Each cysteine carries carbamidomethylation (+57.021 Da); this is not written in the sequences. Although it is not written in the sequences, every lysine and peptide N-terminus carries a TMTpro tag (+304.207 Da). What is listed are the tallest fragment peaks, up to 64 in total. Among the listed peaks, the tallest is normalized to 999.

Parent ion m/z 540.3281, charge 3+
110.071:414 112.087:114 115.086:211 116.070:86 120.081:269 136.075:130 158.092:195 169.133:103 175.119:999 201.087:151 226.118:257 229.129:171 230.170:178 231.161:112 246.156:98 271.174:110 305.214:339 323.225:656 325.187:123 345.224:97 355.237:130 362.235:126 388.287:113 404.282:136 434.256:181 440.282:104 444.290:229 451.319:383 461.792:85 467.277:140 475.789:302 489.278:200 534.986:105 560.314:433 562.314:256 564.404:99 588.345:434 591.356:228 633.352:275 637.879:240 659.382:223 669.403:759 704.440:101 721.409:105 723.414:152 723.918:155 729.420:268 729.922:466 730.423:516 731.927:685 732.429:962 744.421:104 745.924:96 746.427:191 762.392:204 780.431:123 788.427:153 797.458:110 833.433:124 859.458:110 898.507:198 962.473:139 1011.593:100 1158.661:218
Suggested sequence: RFLTQPQVVAR
Reliability: confident
Alternatives: none
Theoretical neutral mass: 1617.9639 Da | Share of listed intensity explained: 37% | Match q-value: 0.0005 | From protein: Synaptogyrin-2 (SYNGR2, O43760) | Location: 19-29 | Organism: Homo sapiens | Order not shown by the fragments: P6-Q7
Peak annotations:
| m/z | ion |
|---|---|
| 112.09 | imm R-17 |
| 120.08 | imm F |
| 158.09 | y1-17 |
| 175.12 | y1 |
| 229.13 | y2-17 |
| 231.16 | b1(2+) |
| 246.16 | y2 |
| 305.21 | cleaved tag |
| 325.19 | int(PQV) |
| 345.22 | y3 |
| 444.29 | y4 |
| 467.28 | b5-17(2+) |
| 475.79 | b5(2+) |
| 588.35 | b7(2+) |
| 591.36 | b2-17 |
| 637.88 | b8(2+) |
| 669.40 | y6 |
| 704.44 | b3-17 |
| 780.43 | y7-17 |
| 797.46 | y7 |
| 898.51 | y8 |
| 1011.59 | y9 |
| 1158.66 | y10 |

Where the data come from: The sample was obtained from Homo sapiens. Protease used: trypsin. The measurements used Orbitrap Exploris 480 as the mass spectrometer and HCD for fragmentation.